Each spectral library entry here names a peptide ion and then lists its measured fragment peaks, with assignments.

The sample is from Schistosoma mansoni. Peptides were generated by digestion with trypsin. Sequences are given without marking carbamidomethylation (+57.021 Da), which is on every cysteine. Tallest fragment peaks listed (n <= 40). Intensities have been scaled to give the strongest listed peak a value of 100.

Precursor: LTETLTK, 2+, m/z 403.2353
74.061|7 immonium T
84.081|5 immonium K-NH3
86.097|100 immonium L/I
100.076|6
110.071|3
120.081|3
125.107|2
127.087|2
129.102|7 y1-H2O
130.086|3 y1-NH3
139.123|4
142.123|8
145.097|9
147.113|6 y1
152.107|4
155.081|2
169.133|2
173.092|5
175.119|6
187.144|19 a2
197.128|4 b2-H2O
203.103|2 int(TE-CO)
213.087|3 int(TE-H2O)
215.139|7 b2
230.150|3 y2-H2O
231.097|7 int(TE)
248.160|14 y2
262.139|3
314.134|4 int(TET-H2O)
326.172|3 b3-H2O
332.145|5 int(TET)
361.243|4 y3
462.292|6 y4
464.229|3
503.237|3
521.249|19
573.327|2 y5-H2O
591.336|4 y5
634.334|9
692.380|5 y6
ID confidence: 0.99

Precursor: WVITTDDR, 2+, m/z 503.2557
70.065|31
72.082|47 immonium V
74.061|14 immonium T
84.045|11
84.081|27
86.097|75 immonium L/I
102.055|8
104.053|18
110.072|45
120.081|20
129.102|30
130.065|10
130.086|10
136.076|22
147.113|22
167.056|9
170.060|11
173.129|6
175.119|43 y1
186.128|8
187.087|6
213.139|11
223.156|15
241.133|32
251.151|9
252.110|11
258.160|66 a2
286.154|20 b2
290.146|33 y2
299.062|20
317.176|28
399.821|5
399.851|9
415.036|6
486.305|5
607.268|32 y5
720.353|100 y6
755.408|7
819.420|23 y7
977.567|5
ID confidence: 0.99